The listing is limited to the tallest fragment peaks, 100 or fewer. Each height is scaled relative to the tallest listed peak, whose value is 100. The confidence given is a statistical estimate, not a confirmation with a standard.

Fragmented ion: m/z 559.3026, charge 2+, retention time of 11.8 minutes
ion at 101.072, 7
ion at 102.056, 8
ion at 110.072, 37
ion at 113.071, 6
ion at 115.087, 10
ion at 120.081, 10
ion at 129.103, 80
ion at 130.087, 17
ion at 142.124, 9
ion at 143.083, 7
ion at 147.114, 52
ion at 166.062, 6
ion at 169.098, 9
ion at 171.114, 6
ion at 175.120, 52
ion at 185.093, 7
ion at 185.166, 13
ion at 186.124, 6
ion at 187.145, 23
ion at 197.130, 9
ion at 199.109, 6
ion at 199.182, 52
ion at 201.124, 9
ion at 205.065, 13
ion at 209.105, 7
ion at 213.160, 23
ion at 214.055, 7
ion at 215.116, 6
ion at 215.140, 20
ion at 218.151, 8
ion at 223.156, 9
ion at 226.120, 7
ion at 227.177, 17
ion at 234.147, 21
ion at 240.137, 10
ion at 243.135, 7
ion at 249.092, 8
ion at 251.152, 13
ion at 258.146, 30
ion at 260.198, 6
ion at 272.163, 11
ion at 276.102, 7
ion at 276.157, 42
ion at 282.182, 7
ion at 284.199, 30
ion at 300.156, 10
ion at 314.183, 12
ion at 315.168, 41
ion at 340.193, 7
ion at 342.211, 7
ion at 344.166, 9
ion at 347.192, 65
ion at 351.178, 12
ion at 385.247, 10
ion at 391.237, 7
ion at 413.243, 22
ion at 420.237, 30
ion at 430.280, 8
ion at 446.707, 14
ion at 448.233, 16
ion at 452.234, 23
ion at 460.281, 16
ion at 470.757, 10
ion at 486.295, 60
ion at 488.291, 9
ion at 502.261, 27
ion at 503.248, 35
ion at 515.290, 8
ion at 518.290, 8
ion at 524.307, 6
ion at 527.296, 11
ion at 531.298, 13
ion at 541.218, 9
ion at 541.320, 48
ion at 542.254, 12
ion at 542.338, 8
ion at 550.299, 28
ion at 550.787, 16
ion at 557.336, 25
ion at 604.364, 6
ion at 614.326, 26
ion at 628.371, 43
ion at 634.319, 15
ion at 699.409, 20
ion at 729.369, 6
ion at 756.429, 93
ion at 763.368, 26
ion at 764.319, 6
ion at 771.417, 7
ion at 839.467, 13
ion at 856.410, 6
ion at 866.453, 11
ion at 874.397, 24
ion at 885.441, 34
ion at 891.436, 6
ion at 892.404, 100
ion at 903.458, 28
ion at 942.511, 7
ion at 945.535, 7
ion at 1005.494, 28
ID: LTM(ox)GAAAPIEK [confident]
Modified residues: oxidation on M3 | Molecular formula: C48H84N12O16S | Calculated monoisotopic mass: 1116.5849 Da | Intensity explained: 37% | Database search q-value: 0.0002 | Residues the ladder does not order: L1-T2
Fragment annotation: 147.114 -> y1; 276.157 -> y2; 486.295 -> y4; 557.336 -> y5; 628.371 -> y6; 699.409 -> y7; 756.429 -> y8; 903.458 -> y9; 452.234 -> y9 2+; 215.140 -> b2; 729.369 -> b8; 129.103 -> y1-H2O; 130.087 -> y1-NH3; 258.146 -> y2-H2O; 839.467 -> y9-CH4SO; 420.237 -> y9-CH4SO 2+; 197.130 -> b2-H2O; 344.166 -> b3-H2O; 187.145 -> a2; 550.299 -> p-H2O 2+; 550.787 -> p-NH3 2+; 240.137 -> internal AAP; 276.102 -> internal M(ox)GA; 282.182 -> internal API; 102.056 -> imm. E

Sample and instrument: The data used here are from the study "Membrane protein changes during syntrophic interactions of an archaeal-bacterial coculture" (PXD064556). The study's record names Nitratidesulfovibrio vulgaris str. Hildenborough and Methanococcus maripaludis S2. The sample: material: whole cells; medium: CCMA medium, anaerobic, 37 °C; time: stationary phase. The peptides result from digestion with trypsin. Spectra from Orbitrap Exploris 480, fragmentation method HCD.